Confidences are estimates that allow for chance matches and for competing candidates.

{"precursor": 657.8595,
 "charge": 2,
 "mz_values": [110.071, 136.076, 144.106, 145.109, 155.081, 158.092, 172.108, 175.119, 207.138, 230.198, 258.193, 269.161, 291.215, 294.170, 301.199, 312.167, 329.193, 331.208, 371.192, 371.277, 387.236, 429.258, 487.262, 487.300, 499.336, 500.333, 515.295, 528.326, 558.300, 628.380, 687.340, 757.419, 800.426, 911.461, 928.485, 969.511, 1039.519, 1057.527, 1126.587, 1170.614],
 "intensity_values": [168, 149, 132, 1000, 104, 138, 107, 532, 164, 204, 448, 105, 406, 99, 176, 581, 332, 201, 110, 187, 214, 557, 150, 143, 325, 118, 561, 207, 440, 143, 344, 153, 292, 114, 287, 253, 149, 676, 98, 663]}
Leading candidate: [+144.1021]-IEQIEAGTPGR
Reliability: near certain
Could also be: none
PTMs: an iTRAQ 4-plex tag on the N-terminus
Monoisotopic mass: 1313.7061 Da
Precursor error: -1.3 ppm
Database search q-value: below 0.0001
Protein's organism: Mus musculus
Fragment annotation: y1 175.12, y3 329.19, y5 487.26, y6 558.30, y7 687.34, y8 800.43, y9 928.49, y10 1057.53, b1 258.19, b2 387.24, b3 515.30, b4 628.38, b5 757.42, y1-NH3 158.09, y3-NH3 312.17, y9-NH3 911.46, y10-H2O 1039.52, a1 230.20, a3 487.30, int. PG 155.08, int. EQI 371.19, tag ion 145.11

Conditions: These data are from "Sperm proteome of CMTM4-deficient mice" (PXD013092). The sample comes from Mus musculus. Sample details: material: sperm; itraq mix: Cmtm4 knockout and wild type. Peptides were produced with trypsin as the protease. The instrument in this experiment was Q Exactive.